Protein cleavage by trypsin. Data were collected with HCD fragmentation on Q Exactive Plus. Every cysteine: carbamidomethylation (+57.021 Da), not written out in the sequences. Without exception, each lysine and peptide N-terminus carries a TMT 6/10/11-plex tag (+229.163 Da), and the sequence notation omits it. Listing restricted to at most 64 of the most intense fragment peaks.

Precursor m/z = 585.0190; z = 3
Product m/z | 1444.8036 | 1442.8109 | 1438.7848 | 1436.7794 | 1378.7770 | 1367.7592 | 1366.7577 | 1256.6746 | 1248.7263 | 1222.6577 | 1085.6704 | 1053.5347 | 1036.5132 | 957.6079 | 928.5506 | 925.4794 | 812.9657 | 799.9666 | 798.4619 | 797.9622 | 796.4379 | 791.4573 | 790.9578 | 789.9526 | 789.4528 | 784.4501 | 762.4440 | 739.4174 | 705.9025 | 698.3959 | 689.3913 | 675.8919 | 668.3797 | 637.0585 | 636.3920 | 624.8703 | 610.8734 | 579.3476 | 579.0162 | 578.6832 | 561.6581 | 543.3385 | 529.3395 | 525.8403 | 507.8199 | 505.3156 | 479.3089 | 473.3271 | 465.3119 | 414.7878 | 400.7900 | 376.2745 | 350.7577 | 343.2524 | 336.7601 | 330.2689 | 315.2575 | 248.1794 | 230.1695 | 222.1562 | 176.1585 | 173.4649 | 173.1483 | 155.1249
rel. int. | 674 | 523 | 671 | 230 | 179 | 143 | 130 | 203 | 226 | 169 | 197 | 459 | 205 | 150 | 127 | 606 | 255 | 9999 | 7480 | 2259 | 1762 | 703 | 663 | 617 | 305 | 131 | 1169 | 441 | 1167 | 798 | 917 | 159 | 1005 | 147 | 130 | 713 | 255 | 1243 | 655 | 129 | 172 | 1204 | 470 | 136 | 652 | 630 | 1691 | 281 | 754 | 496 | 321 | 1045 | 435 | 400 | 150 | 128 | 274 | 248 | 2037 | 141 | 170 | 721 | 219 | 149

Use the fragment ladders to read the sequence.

For the precursor at m/z 585.0190 in charge state 3+, the neutral mass is 1752.035 Da.

y series, read from the C-terminus, starting from water plus a proton (19.018):
y1 376.2745: +357.2567 = K(+229.16)
y2 505.3156: +129.0411 = E
y3 668.3797: +163.0641 = Y
y4 739.4174: +71.0377 = A
y5 796.4379: +57.0205 = G
y6 925.4794: +129.0415 = E
y7 1053.5347: +128.0553 = Q
Gap between the last y ion and the whole peptide (MH+): 699.51 = a gap that may be K(+229.16) + L/I, after taking off the terminal +229.16 (this step gives no order)

b ions: N-terminus first, starting mass one proton (1.007):
b1 343.2524: +342.2451 = L/I with the terminal +229.16
b(n) 957.6079: +614.3555 = residues not identified by this step
b(n) 1085.6704: +128.0625 = a gap that may be Q, or A + G (this step gives no order)
b(n) 1248.7263: +163.0559 = Y
The whole peptide (MH+ - H2O) lies 486.31 above the last b ion, matching a gap that may be E + K(+229.16) (this step gives no order)

Joining the ladders at b 343.2524 and y 1053.5347: 357.26 = K(+229.16)

Sequence matched: LKQEGAYEK (theoretical mass 1752.039 Da). Note that the steps do not separate L from I.

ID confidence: near certain
Peak labels: 230.1695 (cleaved tag), 315.2575 (a1), 343.2524 (b1), 350.7577 (b2 2+), 376.2745 (y1), 414.7878 (b3 2+), 479.3089 (b4 2+), 505.3156 (y2), 507.8199 (b5 2+), 543.3385 (b6 2+), 579.0162 (parent-H2O 3+), 579.3476 (parent-NH3 3+), 624.8703 (b7 2+), 668.3797 (y3), 689.3913 (b8 2+), 705.9025 (y8 2+), 739.4174 (y4), 796.4379 (y5), 925.4794 (y6), 957.6079 (b4), 1036.5132 (y7-NH3), 1053.5347 (y7), 1085.6704 (b6), 1248.7263 (b7)